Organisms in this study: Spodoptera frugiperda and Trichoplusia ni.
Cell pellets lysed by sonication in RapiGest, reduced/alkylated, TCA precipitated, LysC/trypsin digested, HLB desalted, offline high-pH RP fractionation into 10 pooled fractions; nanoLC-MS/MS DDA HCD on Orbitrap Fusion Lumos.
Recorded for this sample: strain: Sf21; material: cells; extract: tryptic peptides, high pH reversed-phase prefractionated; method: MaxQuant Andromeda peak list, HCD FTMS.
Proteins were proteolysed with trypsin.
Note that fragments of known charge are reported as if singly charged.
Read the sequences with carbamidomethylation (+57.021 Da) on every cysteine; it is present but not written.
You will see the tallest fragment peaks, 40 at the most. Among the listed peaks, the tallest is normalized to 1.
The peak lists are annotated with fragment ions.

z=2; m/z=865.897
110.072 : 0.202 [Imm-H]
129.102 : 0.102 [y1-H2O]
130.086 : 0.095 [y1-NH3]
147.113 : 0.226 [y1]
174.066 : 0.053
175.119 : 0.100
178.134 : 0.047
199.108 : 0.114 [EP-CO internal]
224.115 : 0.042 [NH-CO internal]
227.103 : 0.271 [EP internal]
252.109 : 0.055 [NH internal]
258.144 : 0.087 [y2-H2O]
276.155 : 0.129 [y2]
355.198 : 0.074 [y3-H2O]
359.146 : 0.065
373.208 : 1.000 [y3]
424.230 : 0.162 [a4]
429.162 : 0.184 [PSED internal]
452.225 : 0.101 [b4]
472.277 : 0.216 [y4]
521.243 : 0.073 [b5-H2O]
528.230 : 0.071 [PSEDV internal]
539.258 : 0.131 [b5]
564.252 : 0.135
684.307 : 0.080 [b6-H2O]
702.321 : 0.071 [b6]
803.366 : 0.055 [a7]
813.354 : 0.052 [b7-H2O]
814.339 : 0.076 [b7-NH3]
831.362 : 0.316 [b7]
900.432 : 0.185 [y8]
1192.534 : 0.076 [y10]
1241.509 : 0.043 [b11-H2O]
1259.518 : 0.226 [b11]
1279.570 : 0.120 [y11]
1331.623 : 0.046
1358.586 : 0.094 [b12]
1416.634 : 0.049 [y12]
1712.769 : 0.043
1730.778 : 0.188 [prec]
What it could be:
#1 LSNHSYEPSEDVPEK - 99%
Calculated mass: 1729.7795 Da
Backbone bonds with an ion: 9 of 14
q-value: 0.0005
Precursor neutral mass: 1729.779 Da